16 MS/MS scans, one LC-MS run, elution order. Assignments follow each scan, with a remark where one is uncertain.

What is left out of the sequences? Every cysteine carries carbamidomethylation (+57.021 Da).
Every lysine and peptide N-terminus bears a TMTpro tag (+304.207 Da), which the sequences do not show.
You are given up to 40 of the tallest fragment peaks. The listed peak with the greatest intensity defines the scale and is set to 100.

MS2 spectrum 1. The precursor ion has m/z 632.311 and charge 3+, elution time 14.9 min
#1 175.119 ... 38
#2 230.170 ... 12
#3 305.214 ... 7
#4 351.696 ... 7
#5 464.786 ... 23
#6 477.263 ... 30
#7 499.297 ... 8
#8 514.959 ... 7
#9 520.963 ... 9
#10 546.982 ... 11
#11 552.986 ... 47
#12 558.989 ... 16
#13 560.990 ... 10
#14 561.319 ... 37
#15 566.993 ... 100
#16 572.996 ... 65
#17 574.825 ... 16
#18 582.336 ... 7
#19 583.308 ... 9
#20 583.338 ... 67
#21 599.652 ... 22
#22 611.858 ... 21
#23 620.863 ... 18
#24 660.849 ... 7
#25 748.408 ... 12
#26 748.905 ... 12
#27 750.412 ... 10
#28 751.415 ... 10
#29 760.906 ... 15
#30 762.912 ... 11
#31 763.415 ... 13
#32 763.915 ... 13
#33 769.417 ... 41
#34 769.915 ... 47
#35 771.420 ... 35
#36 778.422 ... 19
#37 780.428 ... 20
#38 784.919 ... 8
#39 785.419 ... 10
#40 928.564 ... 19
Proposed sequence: GDS(ph)RS(ph)PSHKR
Certainty: 90%
Alternatives: nothing close
Monoisotopic mass: 1893.9109 Da; Explained intensity: 18%; Bonds covered: 3 of 9; Taxon: Homo sapiens
Marked peaks: 175.119: y1; 477.263: b2; 464.786: y5++; 599.652: precursor-H3PO4+++; 928.564: y5; 499.297: y6-H3PO4++; 305.214: intact tag; 660.849: y8-H3PO4++; 351.696: b4-H3PO4++

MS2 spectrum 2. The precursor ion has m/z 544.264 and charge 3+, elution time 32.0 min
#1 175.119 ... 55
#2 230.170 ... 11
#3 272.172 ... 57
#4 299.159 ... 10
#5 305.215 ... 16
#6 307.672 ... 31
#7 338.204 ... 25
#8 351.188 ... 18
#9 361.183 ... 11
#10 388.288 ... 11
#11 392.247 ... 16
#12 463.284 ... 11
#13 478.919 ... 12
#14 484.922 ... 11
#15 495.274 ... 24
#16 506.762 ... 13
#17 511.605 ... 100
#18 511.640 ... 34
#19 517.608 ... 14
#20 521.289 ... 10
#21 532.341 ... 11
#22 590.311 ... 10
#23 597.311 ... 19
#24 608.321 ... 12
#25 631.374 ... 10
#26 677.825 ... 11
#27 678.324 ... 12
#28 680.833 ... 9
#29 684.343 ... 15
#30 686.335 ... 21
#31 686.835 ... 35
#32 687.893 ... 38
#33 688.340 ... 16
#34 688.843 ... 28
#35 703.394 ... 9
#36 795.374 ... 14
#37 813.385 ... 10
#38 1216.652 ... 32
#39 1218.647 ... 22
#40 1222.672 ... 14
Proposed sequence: SES(ph)LESPRGER
Certainty: 90%
Alternatives: SESLES(ph)PRGER (prob. 10%)
Too few site-determining ions to place the modification firmly.
Monoisotopic mass: 1629.7684 Da; Explained intensity: 41%; Bonds covered: 6 of 10; Taxon: Homo sapiens
Marked peaks (best match): 511.605: precursor-H3PO4+++; 175.119: y1; 307.672: y5++; 597.311: y5-NH3; 351.188: y6++; 392.247: b1; 305.215: intact tag; 684.343: y6-NH3; 506.762: y9-H3PO4++; 361.183: y3; 521.289: b2; 813.385: y7-NH3; 590.311: b3-H3PO4; 299.159: y5-NH3++; 703.394: b4-H3PO4

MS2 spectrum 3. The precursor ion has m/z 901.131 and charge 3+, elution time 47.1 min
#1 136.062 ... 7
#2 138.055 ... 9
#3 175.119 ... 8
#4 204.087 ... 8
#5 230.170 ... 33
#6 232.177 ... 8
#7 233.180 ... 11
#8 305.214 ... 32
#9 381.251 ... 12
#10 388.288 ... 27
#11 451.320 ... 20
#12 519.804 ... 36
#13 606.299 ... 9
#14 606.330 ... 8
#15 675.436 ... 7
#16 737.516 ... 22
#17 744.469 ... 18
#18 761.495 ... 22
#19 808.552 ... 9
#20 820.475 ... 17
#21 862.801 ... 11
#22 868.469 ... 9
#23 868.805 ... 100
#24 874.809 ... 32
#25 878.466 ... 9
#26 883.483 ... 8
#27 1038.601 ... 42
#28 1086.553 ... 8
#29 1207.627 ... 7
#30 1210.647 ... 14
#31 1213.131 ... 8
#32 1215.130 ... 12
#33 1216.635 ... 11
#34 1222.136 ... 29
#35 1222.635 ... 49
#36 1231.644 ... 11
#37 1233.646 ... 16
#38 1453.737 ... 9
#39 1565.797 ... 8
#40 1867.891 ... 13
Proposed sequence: KAS(ph)GSENEGDYNPGRK
Certainty: 55%
Alternatives: KASGS(ph)ENEGDYNPGRK (prob. 35%)
Too few site-determining ions to place the modification firmly.
Taxon: Homo sapiens
Marked peaks (best match): 1038.601: y6; 519.804: y6++; 305.214: intact tag; 761.495: y4; 737.516: b1; 451.320: y1; 744.469: y4-NH3; 1210.647: y8; 381.251: y4++; 808.552: b2; 868.469: precursor-H3PO4+++; 1453.737: y10; 1565.797: b10-H3PO4

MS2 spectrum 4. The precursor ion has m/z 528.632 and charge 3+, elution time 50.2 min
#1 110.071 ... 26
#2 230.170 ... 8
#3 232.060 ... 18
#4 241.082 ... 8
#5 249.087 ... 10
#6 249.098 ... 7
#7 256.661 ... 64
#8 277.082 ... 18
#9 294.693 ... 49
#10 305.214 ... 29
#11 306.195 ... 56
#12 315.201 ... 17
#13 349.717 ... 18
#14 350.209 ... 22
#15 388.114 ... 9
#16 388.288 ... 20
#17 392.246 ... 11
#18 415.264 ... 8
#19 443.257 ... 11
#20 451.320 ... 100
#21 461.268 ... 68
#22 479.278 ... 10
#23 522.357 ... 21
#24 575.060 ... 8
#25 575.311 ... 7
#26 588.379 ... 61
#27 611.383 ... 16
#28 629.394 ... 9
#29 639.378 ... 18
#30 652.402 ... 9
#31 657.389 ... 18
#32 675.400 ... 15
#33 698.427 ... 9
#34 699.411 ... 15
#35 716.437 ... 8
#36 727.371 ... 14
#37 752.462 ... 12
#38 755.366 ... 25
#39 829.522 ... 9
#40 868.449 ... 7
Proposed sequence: SS(ph)PVLQHK
Certainty: 98%
Alternatives: nothing close
Monoisotopic mass: 1582.8729 Da; Explained intensity: 55%; Bonds covered: 5 of 7; Taxon: Homo sapiens
Marked peaks: 451.320: y1; 461.268: b2-H3PO4; 588.379: y2; 294.693: y2++; 305.214: intact tag; 110.071: immonium H; 755.366: b4; 350.209: y3-NH3++; 657.389: b4-H3PO4; 699.411: y3-NH3; 727.371: a4; 392.246: b1; 829.522: y4; 698.427: y3-H2O; 415.264: y4++; 716.437: y3; 868.449: b5

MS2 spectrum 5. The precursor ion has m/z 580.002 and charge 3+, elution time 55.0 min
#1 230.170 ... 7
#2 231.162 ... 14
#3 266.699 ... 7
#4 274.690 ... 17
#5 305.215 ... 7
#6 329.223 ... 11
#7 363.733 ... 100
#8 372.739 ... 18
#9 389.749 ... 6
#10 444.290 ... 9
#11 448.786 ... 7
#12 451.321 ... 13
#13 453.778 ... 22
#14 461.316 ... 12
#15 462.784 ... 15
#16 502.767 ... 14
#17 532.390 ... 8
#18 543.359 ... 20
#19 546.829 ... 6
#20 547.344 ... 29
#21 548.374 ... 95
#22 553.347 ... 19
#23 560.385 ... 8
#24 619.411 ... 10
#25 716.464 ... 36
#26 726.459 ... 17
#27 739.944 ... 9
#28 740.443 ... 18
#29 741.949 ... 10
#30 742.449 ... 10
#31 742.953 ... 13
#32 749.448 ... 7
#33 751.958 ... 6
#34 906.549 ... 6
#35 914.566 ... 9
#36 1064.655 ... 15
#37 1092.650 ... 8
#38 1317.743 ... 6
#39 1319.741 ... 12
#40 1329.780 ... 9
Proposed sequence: RVPS(ph)PTPAPK
Certainty: 95%
Alternatives: nothing close
Monoisotopic mass: 1736.9836 Da; Explained intensity: 68%; Bonds covered: 8 of 9; Taxon: Homo sapiens
Marked peaks: 363.733: b4-H3PO4++; 548.374: y2; 716.464: y4; 547.344: precursor-H3PO4+++; 543.359: b2-NH3; 726.459: b4-H3PO4; 274.690: y2++; 462.784: b6-H3PO4++; 231.162: b1++; 502.767: b6-H2O++; 451.321: y1; 461.316: b1; 329.223: b3++; 619.411: y3; 914.566: y6; 1092.650: b8-H3PO4; 532.390: a2; 560.385: b2; 305.215: intact tag; 546.829: b8-H3PO4++

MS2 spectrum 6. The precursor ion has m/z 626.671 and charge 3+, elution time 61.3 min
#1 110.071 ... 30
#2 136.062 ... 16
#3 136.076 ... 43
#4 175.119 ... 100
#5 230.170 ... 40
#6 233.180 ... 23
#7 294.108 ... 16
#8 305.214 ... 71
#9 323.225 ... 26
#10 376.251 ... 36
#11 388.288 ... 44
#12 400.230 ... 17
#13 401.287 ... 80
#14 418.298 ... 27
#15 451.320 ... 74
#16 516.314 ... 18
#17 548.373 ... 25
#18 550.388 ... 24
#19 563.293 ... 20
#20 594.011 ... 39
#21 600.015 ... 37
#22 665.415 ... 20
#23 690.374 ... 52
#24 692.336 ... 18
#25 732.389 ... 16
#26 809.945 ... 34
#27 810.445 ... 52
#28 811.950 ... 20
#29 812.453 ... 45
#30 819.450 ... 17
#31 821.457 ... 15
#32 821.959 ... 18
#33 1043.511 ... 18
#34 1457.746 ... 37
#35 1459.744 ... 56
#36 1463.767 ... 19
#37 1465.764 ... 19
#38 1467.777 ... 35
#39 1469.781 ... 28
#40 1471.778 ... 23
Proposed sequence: KNQS(ph)SEDILR
Certainty: 95%
Alternatives: nothing close
Monoisotopic mass: 1876.9905 Da; Explained intensity: 29%; Bonds covered: 4 of 9; Taxon: Homo sapiens
Marked peaks: 175.119: y1; 401.287: y3; 305.214: intact tag; 690.374: b7-H3PO4++; 594.011: precursor-H3PO4+++; 1043.511: y9-H3PO4; 516.314: y4; 732.389: y6

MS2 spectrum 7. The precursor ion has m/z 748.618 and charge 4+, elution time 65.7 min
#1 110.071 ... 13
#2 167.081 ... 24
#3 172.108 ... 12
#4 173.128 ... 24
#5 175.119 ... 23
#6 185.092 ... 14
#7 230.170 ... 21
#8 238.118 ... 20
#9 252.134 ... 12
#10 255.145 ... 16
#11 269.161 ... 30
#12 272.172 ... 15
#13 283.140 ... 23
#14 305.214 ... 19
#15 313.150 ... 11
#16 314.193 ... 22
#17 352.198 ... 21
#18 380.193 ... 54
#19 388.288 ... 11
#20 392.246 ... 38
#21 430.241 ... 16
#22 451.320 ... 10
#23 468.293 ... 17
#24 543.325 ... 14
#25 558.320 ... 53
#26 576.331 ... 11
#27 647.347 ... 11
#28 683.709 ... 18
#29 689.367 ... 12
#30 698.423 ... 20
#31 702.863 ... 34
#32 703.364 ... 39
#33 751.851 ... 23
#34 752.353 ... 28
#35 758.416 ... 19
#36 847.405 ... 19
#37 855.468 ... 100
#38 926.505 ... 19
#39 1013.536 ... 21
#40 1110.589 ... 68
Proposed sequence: SPSPPT(ph)QHTGQPPGQPSAPSQLSAPR
Certainty: 40%
Alternatives: SPS(ph)PPTQHTGQPPGQPSAPSQLSAPR (prob. 30%); SPSPPTQHT(ph)GQPPGQPSAPSQLSAPR (prob. 25%)
Too few site-determining ions to place the modification firmly.
Taxon: Homo sapiens
Marked peaks (best match): 855.468: y8; 1110.589: y11; 380.193: internal GQPP; 558.320: b3-H2O; 703.364: b11-H3PO4++ isotope; 392.246: b1; 702.863: b11-H3PO4++; 752.353: b11++ isotope; 167.081: internal PS-H2O; 283.140: internal GQP; 175.119: y1; 751.851: b11++; 1013.536: y10; 758.416: y7; 926.505: y9; 305.214: intact tag; 255.145: y2-NH3; 430.241: y4; 272.172: y2; 185.092: internal PS; 543.325: y5; 110.071: immonium H; 172.108: y3++; 252.134: internal PPG; 576.331: b3; 313.150: internal QPS

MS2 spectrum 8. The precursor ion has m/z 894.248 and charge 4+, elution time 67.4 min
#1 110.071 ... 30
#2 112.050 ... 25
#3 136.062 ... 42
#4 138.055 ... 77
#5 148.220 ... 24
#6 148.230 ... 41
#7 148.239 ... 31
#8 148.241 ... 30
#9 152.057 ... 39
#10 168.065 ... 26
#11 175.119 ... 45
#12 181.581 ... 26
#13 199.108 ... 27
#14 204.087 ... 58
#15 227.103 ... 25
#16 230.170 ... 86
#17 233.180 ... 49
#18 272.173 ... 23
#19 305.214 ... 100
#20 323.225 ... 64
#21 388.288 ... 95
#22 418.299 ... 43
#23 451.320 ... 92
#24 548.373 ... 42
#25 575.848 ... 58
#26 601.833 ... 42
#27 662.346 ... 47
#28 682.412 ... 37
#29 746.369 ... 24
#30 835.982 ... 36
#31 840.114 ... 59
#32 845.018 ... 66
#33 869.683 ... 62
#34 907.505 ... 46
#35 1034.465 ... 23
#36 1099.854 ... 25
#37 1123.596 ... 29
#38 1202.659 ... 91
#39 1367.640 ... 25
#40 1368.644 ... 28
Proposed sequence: TKPTQAAGPSS(ph)PQKPPTPEETK
Certainty: 45%
Alternatives: TKPTQAAGPS(ph)SPQKPPTPEETK (prob. 10%); anything else (prob. 45%)
Too few site-determining ions to place the modification firmly.
Marked peaks (best match): 305.214: intact tag; 451.320: y1; 1202.659: y8; 907.505: y5; 601.833: y8++; 682.412: b8++

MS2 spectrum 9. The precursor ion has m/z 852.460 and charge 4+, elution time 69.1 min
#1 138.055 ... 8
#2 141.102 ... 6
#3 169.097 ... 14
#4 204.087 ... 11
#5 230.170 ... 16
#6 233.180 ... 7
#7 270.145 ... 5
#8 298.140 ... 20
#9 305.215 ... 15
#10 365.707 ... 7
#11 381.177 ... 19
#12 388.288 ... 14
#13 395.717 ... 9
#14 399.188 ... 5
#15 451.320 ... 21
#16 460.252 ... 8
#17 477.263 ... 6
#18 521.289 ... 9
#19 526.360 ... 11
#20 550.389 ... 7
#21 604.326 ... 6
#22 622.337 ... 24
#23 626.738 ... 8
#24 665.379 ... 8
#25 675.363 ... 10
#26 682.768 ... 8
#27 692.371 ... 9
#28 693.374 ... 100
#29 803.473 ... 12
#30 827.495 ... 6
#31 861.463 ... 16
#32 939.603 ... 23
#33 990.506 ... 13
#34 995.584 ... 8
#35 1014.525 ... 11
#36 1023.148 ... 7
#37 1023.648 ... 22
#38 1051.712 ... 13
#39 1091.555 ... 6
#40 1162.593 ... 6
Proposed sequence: AKTDHGAEIVYKS(ph)PVVSGDTSPR
Certainty: 35%
Alternatives: AKTDHGAEIVY(ph)KSPVVSGDTSPR (prob. 20%); anything else (prob. 45%)
Too few site-determining ions to place the modification firmly.
Marked peaks (best match): 305.215: intact tag; 1014.525: y10; 460.252: y4

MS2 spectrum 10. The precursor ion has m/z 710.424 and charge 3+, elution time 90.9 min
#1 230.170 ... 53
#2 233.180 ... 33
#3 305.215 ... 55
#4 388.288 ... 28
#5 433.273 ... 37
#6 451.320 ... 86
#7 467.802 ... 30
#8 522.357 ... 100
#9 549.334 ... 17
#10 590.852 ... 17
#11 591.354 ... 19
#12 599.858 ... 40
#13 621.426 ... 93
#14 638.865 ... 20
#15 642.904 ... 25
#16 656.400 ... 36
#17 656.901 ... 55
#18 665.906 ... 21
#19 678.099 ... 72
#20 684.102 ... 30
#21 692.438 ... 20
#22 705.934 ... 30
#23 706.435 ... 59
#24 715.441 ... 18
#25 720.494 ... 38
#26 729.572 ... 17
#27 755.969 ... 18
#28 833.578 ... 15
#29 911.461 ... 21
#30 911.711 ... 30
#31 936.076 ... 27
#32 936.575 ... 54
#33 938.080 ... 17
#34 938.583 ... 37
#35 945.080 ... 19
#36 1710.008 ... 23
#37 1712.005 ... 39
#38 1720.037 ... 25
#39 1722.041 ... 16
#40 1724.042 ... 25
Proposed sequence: QKS(ph)YTLVVAK
Certainty: 99%
Alternatives: nothing close
Monoisotopic mass: 2128.2479 Da; Explained intensity: 45%; Bonds covered: 6 of 9; Taxon: Homo sapiens
Marked peaks: 522.357: y2; 621.426: y3; 451.320: y1; 656.901: b6-H3PO4++ isotope; 305.215: intact tag; 599.858: b5-H3PO4++; 720.494: y4; 433.273: b1; 656.400: b6-H3PO4++; 705.934: b7-H3PO4++; 467.802: b3-H3PO4++; 549.334: b4-H3PO4++; 833.578: y5

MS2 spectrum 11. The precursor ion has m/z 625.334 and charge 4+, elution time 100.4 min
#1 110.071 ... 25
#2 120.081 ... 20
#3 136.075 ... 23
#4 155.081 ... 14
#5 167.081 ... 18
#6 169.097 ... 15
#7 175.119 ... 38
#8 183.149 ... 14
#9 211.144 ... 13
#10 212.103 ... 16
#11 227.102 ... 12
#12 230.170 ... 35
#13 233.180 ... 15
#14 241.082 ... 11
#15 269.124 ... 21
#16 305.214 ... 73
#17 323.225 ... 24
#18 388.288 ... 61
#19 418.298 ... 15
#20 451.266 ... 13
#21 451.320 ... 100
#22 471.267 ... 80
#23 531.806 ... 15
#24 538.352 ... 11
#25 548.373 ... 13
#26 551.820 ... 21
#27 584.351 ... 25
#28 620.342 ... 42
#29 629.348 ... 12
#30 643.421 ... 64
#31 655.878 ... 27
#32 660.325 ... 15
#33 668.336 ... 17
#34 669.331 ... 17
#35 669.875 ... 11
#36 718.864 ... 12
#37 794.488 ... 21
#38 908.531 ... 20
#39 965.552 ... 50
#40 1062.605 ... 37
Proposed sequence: RLS(ph)PPGGSGSGVPGGGPLLPAAGR
Certainty: 75%
Alternatives: RLSPPGGS(ph)GSGVPGGGPLLPAAGR (prob. 10%); RLSPPGGSGS(ph)GVPGGGPLLPAAGR (prob. 5%)
Too few site-determining ions to place the modification firmly.
Taxon: Homo sapiens
Marked peaks (best match): 471.267: y5; 305.214: intact tag; 643.421: b3-H3PO4; 965.552: y11; 620.342: b11-H3PO4++; 175.119: y1; 1062.605: y12; 584.351: y6; 269.124: internal PGGG; 794.488: y8; 908.531: y10; 669.331: b11++; 212.103: internal PGG; 660.325: b11-H2O++; 169.097: internal PA; 531.806: y12++; 183.149: internal PL-CO; 155.081: internal PG; 211.144: internal PL; 718.864: b12++; 669.875: b12-H3PO4++

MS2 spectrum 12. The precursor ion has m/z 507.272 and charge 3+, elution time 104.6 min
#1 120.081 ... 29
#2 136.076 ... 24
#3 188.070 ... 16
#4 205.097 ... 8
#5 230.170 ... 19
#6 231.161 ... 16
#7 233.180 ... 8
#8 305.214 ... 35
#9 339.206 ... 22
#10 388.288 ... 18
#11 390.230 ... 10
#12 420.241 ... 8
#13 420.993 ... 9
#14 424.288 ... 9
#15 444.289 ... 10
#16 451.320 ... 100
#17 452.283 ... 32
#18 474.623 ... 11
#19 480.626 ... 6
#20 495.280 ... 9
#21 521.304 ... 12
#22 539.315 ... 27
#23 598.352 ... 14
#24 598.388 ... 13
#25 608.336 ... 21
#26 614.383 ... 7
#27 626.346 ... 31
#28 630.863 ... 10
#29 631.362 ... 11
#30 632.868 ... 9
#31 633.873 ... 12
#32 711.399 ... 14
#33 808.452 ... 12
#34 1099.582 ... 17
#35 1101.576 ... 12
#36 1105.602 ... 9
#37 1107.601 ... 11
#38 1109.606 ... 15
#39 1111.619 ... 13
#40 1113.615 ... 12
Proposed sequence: FSSLS(ph)YK
Certainty: 95%
Alternatives: nothing close
Monoisotopic mass: 1518.7980 Da; Explained intensity: 52%; Bonds covered: 5 of 6; Taxon: Homo sapiens
Marked peaks: 451.320: y1; 305.214: intact tag; 452.283: b1; 626.346: b3; 120.081: immonium F; 539.315: b2; 136.076: immonium Y; 608.336: b3-H2O; 598.352: a3; 521.304: b2-H2O; 808.452: b5-H3PO4; 424.288: a1; 614.383: y2

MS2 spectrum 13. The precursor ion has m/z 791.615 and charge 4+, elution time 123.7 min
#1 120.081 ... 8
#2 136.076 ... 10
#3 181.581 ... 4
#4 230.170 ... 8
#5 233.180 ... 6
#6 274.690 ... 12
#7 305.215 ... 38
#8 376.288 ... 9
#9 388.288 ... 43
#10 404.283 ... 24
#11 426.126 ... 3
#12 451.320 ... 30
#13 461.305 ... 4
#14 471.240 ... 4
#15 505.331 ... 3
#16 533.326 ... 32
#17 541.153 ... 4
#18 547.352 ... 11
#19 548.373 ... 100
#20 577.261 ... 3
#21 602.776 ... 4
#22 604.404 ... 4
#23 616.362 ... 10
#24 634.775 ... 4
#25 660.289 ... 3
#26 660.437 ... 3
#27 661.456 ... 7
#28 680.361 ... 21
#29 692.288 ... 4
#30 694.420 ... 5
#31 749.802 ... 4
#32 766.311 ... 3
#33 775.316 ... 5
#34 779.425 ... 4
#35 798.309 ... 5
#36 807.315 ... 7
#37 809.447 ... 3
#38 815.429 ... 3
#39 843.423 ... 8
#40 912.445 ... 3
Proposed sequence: VEM(ox)YS(ph)GS(ph)DDDDDFNKLPK
Certainty: 98%
Alternatives: nothing close
Monoisotopic mass: 3162.4327 Da; Explained intensity: 75%; Bonds covered: 8 of 17; Taxon: Homo sapiens
Marked peaks: 548.373: y2; 305.215: intact tag; 533.326: b2; 451.320: y1; 404.283: b1; 680.361: b3; 274.690: y2++; 547.352: internal NK; 616.362: b3-CH4SO; 136.076: immonium Y; 376.288: a1; 843.423: b4; 120.081: immonium F; 661.456: y3; 694.420: internal FNK; 604.404: y5++; 779.425: b4-CH4SO; 809.447: internal DFNK; 815.429: a4; 505.331: a2; 912.445: b5-H3PO4; 660.437: internal NKL

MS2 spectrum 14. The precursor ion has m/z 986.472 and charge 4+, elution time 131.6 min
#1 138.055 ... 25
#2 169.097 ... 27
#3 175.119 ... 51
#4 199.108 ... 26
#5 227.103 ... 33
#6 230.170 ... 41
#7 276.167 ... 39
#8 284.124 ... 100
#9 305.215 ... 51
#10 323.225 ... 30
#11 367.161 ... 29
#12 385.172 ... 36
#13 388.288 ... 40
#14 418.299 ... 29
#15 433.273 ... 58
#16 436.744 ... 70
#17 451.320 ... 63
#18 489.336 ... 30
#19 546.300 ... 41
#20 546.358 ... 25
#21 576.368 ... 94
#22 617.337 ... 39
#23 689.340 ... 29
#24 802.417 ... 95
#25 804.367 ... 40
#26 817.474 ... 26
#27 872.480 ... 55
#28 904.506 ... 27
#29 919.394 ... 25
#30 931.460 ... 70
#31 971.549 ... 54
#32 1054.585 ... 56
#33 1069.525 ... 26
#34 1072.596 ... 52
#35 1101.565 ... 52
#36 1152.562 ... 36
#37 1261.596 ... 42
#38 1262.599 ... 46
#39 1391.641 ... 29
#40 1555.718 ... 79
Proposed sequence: LASPSGSTSSGLEVVAPEGTSAPGGGPGTLDDS(ph)ATICR
Certainty: 60%
Alternatives: LASPSGSTSSGLEVVAPEGTSAPGGGPGTLDDSAT(ph)ICR (prob. 30%)
Too few site-determining ions to place the modification firmly.
Taxon: Homo sapiens
Marked peaks (best match): 284.124: internal PEG; 576.368: b3; 1555.718: y16-H3PO4; 175.119: y1; 305.215: intact tag; 804.367: y7-H3PO4; 385.172: internal PEGT; 489.336: b2; 418.299: b1; 689.340: y6-H3PO4; 904.506: b7; 817.474: b6; 919.394: y8-H3PO4

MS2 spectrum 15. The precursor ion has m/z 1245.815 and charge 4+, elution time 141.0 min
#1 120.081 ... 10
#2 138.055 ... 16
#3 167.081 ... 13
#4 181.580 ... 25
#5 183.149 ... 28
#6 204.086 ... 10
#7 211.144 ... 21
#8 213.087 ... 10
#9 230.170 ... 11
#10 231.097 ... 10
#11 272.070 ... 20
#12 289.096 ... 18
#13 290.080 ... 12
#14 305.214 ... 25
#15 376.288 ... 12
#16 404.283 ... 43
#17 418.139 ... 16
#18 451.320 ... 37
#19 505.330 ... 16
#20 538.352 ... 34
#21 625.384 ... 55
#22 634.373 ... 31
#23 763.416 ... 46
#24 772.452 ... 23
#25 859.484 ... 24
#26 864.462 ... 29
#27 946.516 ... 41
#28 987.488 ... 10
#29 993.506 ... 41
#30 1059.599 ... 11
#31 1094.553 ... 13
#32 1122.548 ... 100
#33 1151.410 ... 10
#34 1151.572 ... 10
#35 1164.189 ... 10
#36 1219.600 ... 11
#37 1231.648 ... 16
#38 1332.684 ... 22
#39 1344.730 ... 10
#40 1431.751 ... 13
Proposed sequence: VTEETEEPIVECQECETEVS(ph)PSQTGGSSGDLGDISSFSSK
Certainty: 45%
Alternatives: VTEETEEPIVECQECETEVSPS(ph)QTGGSSGDLGDISSFSSK (prob. 10%); VTEETEEPIVECQECETEVSPSQTGGS(ph)SGDLGDISSFSSK (prob. 10%); VTEETEEPIVECQECETEVSPSQTGGSS(ph)GDLGDISSFSSK (prob. 10%); anything else (prob. 25%)
Too few site-determining ions to place the modification firmly.
Marked peaks (best match): 1122.548: b7; 625.384: y3; 763.416: b4; 404.283: b1; 946.516: y6; 993.506: b6; 451.320: y1; 538.352: y2; 634.373: b3; 864.462: b5; 183.149: internal PI-CO; 305.214: intact tag; 859.484: y5; 772.452: y4; 1332.684: b9; 211.144: internal PI; 272.070: internal EC-H2O; 289.096: internal CQ; 418.139: internal ECQ; 505.330: b2; 1231.648: y9; 1094.553: a7; 1431.751: b10; 376.288: a1; 290.080: internal EC; 1059.599: y7; 1219.600: b8; 1344.730: y10; 213.087: internal TE-H2O; 231.097: internal TE; 120.081: immonium F

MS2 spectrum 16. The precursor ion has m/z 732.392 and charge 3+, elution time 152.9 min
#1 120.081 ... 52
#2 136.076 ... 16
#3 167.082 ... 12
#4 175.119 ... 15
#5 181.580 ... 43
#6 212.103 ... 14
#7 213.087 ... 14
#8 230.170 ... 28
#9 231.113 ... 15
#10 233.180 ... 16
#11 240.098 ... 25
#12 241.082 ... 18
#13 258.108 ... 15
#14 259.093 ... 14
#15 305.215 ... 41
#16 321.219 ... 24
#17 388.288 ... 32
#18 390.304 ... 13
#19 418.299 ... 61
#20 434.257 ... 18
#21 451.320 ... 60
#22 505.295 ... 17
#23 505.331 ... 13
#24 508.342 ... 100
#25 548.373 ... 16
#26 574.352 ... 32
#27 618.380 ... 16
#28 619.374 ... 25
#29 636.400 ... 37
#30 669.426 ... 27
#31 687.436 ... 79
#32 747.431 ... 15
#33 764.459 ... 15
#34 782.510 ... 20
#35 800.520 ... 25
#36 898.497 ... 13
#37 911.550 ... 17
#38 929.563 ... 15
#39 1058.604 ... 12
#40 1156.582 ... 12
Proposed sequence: ISS(ph)LLEEQFQQGK
Certainty: 98%
Alternatives: nothing close
Monoisotopic mass: 2194.1532 Da; Explained intensity: 66%; Bonds covered: 8 of 12; Taxon: Homo sapiens
Marked peaks: 508.342: y2; 687.436: b4-H3PO4; 418.299: b1; 451.320: y1; 120.081: immonium F; 305.215: intact tag; 636.400: y3; 574.352: b3-H3PO4; 240.098: internal EQ-H2O; 619.374: y3-NH3; 800.520: b5-H3PO4; 241.082: internal EE-H2O; 929.563: b6-H3PO4; 764.459: y4; 747.431: y4-NH3; 258.108: internal EQ; 259.093: internal EE; 898.497: b5; 390.304: a1; 505.331: b2; 1156.582: b7; 1058.604: b7-H3PO4

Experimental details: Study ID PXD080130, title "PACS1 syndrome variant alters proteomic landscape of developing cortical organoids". The biological material was derived from Homo sapiens. Sample details: material: cortical organoids. The proteins were cleaved with trypsin. Instrument: Orbitrap Fusion Lumos; fragmentation: HCD.